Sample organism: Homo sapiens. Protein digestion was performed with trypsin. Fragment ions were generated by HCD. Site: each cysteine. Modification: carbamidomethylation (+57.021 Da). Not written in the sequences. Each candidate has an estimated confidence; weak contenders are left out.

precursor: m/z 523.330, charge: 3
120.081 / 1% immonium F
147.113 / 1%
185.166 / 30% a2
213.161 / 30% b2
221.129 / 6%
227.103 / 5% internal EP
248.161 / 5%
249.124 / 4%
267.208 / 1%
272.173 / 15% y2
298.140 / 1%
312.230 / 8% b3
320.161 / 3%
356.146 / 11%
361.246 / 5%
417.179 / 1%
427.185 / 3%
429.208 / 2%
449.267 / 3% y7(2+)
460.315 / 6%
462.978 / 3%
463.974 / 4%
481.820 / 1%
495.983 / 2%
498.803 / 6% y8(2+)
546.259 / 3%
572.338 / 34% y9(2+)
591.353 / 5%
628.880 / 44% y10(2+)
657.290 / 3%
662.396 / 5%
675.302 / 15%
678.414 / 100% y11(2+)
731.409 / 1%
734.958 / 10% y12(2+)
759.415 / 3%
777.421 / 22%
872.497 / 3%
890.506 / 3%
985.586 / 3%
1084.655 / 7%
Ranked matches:
- VLVLFVVQRLEPR	confident, 99%
PTMs: none | Chemical formula: C74H126N20O17 | Intensity explained: 69%